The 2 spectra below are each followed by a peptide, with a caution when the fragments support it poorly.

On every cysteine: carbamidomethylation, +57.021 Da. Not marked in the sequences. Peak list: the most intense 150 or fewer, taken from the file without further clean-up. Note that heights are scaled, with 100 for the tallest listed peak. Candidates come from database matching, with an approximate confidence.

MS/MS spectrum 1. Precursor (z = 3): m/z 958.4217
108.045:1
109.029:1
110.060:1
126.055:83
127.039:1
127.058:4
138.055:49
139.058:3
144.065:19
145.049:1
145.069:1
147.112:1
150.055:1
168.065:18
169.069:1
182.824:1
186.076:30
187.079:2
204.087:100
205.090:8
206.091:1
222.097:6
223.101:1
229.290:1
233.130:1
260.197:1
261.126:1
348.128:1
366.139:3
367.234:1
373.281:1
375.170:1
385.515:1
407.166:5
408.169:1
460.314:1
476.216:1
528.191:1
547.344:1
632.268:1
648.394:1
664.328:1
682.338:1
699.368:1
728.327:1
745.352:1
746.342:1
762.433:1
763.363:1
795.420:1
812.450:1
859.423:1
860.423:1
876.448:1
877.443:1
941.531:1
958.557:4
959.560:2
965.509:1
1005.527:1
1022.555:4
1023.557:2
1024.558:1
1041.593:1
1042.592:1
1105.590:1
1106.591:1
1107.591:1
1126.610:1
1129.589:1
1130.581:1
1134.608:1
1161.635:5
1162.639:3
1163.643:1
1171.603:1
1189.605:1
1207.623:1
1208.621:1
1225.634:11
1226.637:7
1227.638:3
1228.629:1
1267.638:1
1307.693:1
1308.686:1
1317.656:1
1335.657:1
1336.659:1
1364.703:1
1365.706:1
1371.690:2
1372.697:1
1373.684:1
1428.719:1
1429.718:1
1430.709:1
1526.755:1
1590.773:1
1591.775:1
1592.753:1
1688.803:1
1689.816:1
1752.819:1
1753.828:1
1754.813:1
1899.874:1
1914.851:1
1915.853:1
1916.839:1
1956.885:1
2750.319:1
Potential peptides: no peptide assigned

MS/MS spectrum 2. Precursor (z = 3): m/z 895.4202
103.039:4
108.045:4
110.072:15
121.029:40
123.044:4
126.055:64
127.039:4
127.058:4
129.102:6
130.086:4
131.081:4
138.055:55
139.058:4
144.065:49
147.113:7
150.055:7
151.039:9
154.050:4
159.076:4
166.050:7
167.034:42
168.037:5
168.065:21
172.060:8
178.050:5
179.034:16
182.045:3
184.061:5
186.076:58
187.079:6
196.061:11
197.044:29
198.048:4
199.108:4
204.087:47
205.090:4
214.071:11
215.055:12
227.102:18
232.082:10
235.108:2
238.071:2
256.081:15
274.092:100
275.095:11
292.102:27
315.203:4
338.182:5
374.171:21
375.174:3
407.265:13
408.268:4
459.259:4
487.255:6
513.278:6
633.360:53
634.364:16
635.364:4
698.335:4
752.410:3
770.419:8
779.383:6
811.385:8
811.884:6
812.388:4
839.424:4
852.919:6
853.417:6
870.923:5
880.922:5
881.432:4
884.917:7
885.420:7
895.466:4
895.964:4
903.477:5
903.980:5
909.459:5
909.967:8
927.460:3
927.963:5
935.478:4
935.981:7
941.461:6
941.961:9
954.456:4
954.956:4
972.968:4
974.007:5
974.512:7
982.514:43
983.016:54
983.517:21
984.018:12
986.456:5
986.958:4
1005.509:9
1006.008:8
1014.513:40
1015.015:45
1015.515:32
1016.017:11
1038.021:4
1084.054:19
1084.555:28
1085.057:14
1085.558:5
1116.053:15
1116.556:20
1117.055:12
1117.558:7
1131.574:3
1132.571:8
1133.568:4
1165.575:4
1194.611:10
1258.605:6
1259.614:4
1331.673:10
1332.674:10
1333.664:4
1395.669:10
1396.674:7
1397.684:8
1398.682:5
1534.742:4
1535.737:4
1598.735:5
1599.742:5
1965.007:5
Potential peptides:
#1 ASPTRPSSM[+15.9949]VVEHPEFLK plus O-linked sugar of composition HexNAc1Hex1NeuAc1 (+656.228 Da), site not determined, 0.90
Peak annotations: imm H 110.07, y1-H2O+ 129.10, y1-NH3+ 130.09, a2+ 131.08, ox HexNAc fragment 138.06, ox HexNAc fragment isotope 139.06, ox HexNAc fragment 144.07, y1+ 147.11, b2+ 159.08, ox HexNAc-2H2O 168.07, ox HexNAc-H2O 186.08, ox HexNAc-H2O isotope 187.08, internal PT 199.11, ox HexNAc 204.09, ox HexNAc isotope 205.09, internal PE 227.10, ox NeuAc-H2O 274.09, ox NeuAc-H2O isotope 275.10, ox NeuAc 292.10, internal PEF 374.17, internal PEF isotope 375.17, y3+ 407.27, y3+ isotope 408.27, internal PEFL 487.26, b5+ 513.28, y5+ 633.36, y5+ isotope 634.36, y5+ 2nd isotope 635.36, b13++ 698.34, y6-H2O+ 752.41, y6+ 770.42, b15++ 811.39, b15++ isotope 811.88, b15++ 2nd isotope 812.39, b16++ 884.92, b16++ isotope 885.42, y16-CH4SO++ 903.48, y16-CH4SO++ isotope 903.98, y16++ 935.48, y16++ isotope 935.98, b17++ 941.46, b17++ isotope 941.96, Y0++ 1014.51, Y0++ isotope 1015.02, Y0++ 2nd isotope 1015.52, Y0++ 3rd isotope 1016.02, Y1++ 1116.05, Y1++ isotope 1116.56, Y1++ 2nd isotope 1117.06, Y1++ 3rd isotope 1117.56, b12-CH4SO+ 1194.61, b12+ 1258.61, b12+ isotope 1259.61, y11+ 1331.67, y11+ isotope 1332.67, b13+ 1395.67, b13+ isotope 1396.67, b13+ 2nd isotope 1397.68, b13+ 3rd isotope 1398.68

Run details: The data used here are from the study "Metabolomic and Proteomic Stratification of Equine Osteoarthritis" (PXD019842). The sample was sourced from Equus caballus. Recorded for this sample: material: synovial fluid; extract: ProteoMiner depleted. The sample was digested using trypsin. The instrument was Q Exactive.